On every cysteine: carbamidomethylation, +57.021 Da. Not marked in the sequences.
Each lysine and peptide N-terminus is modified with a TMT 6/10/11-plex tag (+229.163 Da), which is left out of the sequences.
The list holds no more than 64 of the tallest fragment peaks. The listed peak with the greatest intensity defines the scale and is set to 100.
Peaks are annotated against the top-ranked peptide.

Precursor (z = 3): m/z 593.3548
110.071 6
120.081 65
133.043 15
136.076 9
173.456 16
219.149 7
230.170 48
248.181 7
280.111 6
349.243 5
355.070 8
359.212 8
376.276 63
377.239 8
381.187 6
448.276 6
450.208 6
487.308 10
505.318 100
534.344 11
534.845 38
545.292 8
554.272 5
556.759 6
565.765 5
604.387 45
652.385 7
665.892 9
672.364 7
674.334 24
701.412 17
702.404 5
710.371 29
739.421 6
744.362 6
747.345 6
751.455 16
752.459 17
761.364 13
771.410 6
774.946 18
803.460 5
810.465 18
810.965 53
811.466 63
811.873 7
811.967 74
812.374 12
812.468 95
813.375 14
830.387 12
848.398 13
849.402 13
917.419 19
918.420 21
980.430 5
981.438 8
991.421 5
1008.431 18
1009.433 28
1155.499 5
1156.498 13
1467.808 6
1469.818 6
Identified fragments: 120.081: imm. F; 136.076: imm. Y; 230.170: intact tag; 349.243: a1; 376.276: y1; 377.239: b1; 448.276: b2; 534.845: y5^2; 665.892: y7^2; 701.412: y8^2; 710.371: b4
Peptide: FAFDYATKK
P(correct): 0.95
Modified residues: only the fixed ones
Matched intensity: 24%
Backbone bonds with an ion: 4 of 8
Protein match: Isocitrate dehydrogenase [NAD] subunit beta, mitochondrial (IDH3B, O43837)
Protein's organism: Homo sapiens
Observed mass: 1777.043 Da

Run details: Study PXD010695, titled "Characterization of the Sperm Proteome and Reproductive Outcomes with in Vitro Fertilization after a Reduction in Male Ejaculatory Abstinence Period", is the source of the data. The sample is from Homo sapiens. Conditions of this sample: material: sperm from semen; clinical group: normal. Proteins were digested with trypsin. Precursors were fragmented using HCD; instrument: Orbitrap Fusion.